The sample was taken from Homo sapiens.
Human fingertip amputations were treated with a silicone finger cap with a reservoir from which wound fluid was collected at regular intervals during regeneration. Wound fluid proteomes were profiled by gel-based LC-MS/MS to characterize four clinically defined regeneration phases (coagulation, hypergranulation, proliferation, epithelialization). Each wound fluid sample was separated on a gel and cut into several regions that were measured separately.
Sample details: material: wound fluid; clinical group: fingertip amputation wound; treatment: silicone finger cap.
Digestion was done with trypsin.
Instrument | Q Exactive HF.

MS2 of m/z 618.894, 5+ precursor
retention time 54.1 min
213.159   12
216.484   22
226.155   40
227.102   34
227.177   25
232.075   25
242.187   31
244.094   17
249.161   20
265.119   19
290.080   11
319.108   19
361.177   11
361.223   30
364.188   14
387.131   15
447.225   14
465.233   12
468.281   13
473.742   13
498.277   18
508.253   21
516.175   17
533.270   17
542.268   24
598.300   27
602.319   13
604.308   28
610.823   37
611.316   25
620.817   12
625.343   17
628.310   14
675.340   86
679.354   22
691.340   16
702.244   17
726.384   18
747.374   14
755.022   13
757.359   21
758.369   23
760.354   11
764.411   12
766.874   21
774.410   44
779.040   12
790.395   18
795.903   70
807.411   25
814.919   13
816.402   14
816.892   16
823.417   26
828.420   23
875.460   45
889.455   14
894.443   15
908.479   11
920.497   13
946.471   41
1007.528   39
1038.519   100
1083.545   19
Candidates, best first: {"KLPEC[+57.0215]EADDGC[+57.0215]PKPPEIAHGYVEHSVR": "99%"}
Mods: carbamidomethylation on C5 and carbamidomethylation on C11 | Theoretical neutral mass: 3089.4335 Da | Intensity explained: 29% | Cleavages seen: 14 of 26 | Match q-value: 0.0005 | Organism: Homo sapiens | Order not fixed by the main ion series: K1-L2, P3-E4, D8-C11, P12-K13, P15-A18, V22-E23, S25-R27
Peak annotations:
mz,ion
361.223,y3
498.277,y4
726.384,y6
889.455,y7
946.471,y8
473.742,y8²⁺
1083.545,y9
542.268,y9²⁺
747.374,y13²⁺
795.903,y14²⁺
908.479,y16²⁺
755.022,y20³⁺
242.187,b2
468.281,b4
628.310,b5
757.359,b6
465.233,y8-NH3²⁺
533.270,y9-H2O²⁺
387.131,int PEC[+57.0215]
516.175,int PEC[+57.0215]E
702.244,int PEC[+57.0215]EAD